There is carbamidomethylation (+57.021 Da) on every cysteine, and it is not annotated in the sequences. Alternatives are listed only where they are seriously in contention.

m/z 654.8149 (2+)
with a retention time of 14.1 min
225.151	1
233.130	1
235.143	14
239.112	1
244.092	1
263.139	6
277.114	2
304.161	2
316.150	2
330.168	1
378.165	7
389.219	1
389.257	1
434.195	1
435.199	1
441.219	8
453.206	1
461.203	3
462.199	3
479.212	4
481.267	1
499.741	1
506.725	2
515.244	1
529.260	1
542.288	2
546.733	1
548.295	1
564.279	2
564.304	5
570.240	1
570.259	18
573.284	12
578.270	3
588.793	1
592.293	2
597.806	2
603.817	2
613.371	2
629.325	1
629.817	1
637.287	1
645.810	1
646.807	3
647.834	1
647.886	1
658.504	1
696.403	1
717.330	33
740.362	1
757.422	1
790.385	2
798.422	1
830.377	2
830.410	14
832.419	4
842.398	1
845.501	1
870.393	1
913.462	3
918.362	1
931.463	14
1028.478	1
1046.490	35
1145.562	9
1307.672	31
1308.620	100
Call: YVDTLFEHER
Assignment confidence: 99%
PTMs: none; Monoisotopic mass: 1307.6146 Da; Explained intensity: 74%; Bond coverage: 8 of 9; Protein match: Mitochondrial fission 1 protein (FIS1, P40515); Location: 99-108; Measured neutral mass: 1307.615 Da
Assignments: 304.161: y2, 441.219: y3, 570.259: y4, 717.330: y5, 830.410: y6, 931.463: y7, 1046.490: y8, 1145.562: y9, 573.284: y9++, 263.139: b2, 378.165: b3, 479.212: b4, 592.293: b5, 1028.478: y8-H2O, 564.279: y9-H2O++, 461.203: b4-H2O, 235.143: a2, 564.304: a5, 645.810: prec-H2O++, 1308.620: prec, 316.150: internal VDT

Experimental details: In terms of species, the sample is from Saccharomyces cerevisiae. Conditions of this sample: strain: BY4741; material: isolated vacuoles; genotype: wild type; time: stationary phase. Digestion: trypsin.